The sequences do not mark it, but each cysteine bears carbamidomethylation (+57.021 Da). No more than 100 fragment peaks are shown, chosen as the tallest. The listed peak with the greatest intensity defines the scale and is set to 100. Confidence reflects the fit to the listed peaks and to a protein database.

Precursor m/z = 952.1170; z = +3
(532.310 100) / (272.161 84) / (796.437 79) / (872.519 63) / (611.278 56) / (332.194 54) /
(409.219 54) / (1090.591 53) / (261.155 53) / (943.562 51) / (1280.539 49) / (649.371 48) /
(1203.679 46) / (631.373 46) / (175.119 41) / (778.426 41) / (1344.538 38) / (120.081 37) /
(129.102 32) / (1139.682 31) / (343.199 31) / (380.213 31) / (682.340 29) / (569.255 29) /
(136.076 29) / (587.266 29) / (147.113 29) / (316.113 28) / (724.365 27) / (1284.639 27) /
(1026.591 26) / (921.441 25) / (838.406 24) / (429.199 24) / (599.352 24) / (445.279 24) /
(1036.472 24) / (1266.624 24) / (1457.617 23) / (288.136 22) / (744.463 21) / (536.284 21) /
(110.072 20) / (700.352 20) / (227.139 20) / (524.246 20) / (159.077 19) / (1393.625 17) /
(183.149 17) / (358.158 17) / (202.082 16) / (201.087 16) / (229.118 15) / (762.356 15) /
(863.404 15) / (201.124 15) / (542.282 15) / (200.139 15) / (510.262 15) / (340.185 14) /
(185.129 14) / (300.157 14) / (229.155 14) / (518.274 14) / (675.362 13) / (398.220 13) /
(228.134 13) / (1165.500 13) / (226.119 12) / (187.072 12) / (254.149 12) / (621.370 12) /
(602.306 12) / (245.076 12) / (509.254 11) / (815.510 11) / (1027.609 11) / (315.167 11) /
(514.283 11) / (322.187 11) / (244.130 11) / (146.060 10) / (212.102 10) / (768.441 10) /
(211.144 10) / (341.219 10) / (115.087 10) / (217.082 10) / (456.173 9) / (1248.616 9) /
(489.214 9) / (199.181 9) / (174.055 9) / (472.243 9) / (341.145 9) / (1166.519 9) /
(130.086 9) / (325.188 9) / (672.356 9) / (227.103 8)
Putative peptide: EGIVHLFPW[Trp->Kynurenin]SNILDEDM[Oxidation]NLSDSFR
Posterior probability: 0.85
Not ruled out: something unlisted (confidence 0.15)
PTMs: oxidation to kynurenine on W9 and oxidation on M17
Formula: C126H188N32O42S
Share of listed intensity explained: 39%
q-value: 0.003
Observed mass: 2853.329 Da
Stretches of unproven order: E1-G2, V4-H5, P8-W9, S10-N11, D14-M17
Annotation: {"H immonium": 110.07, "F immonium": 120.08, "a2": 159.08, "y1": 175.12, "b2": 187.07, "a3": 272.16, "b3": 300.16, "SNI internal": 315.17, "y2": 322.19, "b6^2": 325.19, "NIL internal": 341.22, "HLF internal": 398.22, "y3": 409.22, "b5-H2O": 518.27, "y4": 524.25, "b5": 536.28, "b9^2": 542.28, "y5": 611.28, "a6": 621.37, "b6": 649.37, "y6": 724.37, "a7": 768.44, "b7-H2O": 778.43, "b7": 796.44, "y7": 838.41, "y8-CH4SO": 921.44, "y9-CH4SO": 1036.47, "b11-H2O": 1266.62, "y11-CH4SO": 1280.54, "b11": 1284.64, "y11": 1344.54, "y12-CH4SO": 1393.63, "y12": 1457.62}

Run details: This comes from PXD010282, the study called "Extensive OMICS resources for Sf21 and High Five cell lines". The study's record names Spodoptera frugiperda and Trichoplusia ni. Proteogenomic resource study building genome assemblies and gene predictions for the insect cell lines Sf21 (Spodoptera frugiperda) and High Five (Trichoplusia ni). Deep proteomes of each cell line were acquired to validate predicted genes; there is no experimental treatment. The sample: strain: Sf21; material: cells; extract: tryptic peptides, high pH reversed-phase prefractionated; method: MaxQuant Andromeda peak list, HCD FTMS. Protease used: trypsin. The software merged each recognised isotope cluster into one peak at charge 1.